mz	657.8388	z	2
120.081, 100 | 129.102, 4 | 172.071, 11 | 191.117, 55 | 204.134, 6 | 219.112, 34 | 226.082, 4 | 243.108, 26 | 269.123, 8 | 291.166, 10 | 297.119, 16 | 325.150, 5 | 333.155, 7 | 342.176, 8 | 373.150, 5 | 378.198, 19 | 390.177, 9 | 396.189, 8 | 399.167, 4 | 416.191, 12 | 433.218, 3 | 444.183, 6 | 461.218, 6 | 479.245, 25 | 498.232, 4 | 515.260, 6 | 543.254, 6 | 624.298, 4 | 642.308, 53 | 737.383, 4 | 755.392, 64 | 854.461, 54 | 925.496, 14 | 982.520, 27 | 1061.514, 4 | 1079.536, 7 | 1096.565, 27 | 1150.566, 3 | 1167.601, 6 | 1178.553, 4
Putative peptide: FANGAVIYTSSGK
Chance of being right: 99%
Other contenders: none in contention
PTMs: none
Elemental formula: C59H91N15O19
Calculated monoisotopic mass: 1313.6616 Da
From protein: Malonate-semialdehyde dehydrogenase (iolA, A0ABN3Z6U2)
Order taken from the database: G12-K13
Interpreted peaks:
* 204.13 = y2
* 291.17 = y3
* 378.20 = y4
* 479.25 = y5
* 642.31 = y6
* 755.39 = y7
* 854.46 = y8
* 925.50 = y9
* 982.52 = y10
* 1096.57 = y11
* 1167.60 = y12
* 219.11 = b2
* 333.16 = b3
* 390.18 = b4
* 461.22 = b5
* 129.10 = y1-H2O
* 624.30 = y6-H2O
* 737.38 = y7-H2O
* 1079.54 = y11-NH3
* 373.15 = b4-NH3
* 444.18 = b5-NH3
* 543.25 = b6-NH3
* 191.12 = a2
* 433.22 = a5
* 172.07 = internal NG
* 243.11 = internal ANG
* 342.18 = internal NGAV
* 120.08 = imm F

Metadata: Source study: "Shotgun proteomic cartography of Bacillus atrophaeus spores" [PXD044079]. The sample was sourced from Bacillus atrophaeus ATCC 9372. Shotgun proteomics was used to catalogue the proteome of Bacillus atrophaeus spores, a biological indicator used to test decontamination procedures. Four spore protein samples were analysed. Recorded for this sample: strain: ATCC 9372; material: spores; extract: SDS-PAGE single band, trypsin digest. Peptides were generated by digestion with trypsin. Run on Q Exactive HF.